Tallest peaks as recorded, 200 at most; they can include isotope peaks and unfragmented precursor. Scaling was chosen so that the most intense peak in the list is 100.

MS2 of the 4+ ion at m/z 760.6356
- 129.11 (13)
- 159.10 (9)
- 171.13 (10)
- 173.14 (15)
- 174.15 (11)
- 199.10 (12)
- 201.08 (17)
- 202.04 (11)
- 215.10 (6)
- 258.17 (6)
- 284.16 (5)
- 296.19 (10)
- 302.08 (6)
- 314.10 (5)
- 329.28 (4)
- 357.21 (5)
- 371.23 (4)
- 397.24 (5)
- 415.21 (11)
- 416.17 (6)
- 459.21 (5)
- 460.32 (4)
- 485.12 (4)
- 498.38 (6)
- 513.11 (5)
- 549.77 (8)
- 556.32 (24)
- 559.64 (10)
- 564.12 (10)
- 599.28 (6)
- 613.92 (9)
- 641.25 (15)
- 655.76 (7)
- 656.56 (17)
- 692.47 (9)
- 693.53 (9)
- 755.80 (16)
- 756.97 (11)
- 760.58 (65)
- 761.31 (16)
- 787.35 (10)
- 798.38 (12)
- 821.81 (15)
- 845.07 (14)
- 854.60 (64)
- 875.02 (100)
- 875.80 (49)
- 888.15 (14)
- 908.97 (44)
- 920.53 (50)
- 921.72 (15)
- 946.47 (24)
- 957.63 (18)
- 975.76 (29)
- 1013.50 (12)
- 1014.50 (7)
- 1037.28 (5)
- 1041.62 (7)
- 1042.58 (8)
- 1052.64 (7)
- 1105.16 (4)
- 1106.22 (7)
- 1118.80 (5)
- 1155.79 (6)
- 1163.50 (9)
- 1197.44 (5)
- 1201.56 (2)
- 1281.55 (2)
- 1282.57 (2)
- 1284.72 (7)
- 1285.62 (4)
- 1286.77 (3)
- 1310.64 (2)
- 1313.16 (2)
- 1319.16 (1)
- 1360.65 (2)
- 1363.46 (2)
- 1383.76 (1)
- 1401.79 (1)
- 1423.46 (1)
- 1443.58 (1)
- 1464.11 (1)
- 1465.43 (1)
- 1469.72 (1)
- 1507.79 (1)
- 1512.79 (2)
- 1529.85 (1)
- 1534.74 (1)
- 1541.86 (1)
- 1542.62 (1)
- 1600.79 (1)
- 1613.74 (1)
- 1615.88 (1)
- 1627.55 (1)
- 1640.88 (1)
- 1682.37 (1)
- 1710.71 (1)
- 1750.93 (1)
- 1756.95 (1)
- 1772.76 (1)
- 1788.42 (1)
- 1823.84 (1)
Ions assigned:
459.21	y4
556.32	y5
1284.72	y12
692.47	y13²⁺
1541.86	y15
821.81	y16²⁺
957.63	y19²⁺
1042.58	y21²⁺
201.08	b2
357.21	b3
485.12	b4
1013.50	b10
129.11	y1-H2O
258.17	y2-NH3
1052.64	y10-NH3
173.14	a2
329.28	a3
641.25	a6
564.12	b11²⁺ or b5-H2O
1014.50	b10+i
1285.62	y12+i
Suggested sequence: AERQPSAESGLAAETSAVSQDLEGVPPSKK (prob. 0.90)
Elemental formula: C127H211N37O49
Calculated monoisotopic mass: 3038.5156 Da
Matched intensity: 20%
Backbone bonds with an ion: 12 of 29
Measured neutral mass: 3038.513 Da

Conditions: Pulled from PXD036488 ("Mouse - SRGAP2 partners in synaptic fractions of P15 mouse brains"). Organism(s): Mus musculus. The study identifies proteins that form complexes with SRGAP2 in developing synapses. Protease used: trypsin. Spectra were recorded on Orbitrap Fusion using HCD fragmentation. Fragment masses are of low resolution, good to about 0.5 m/z.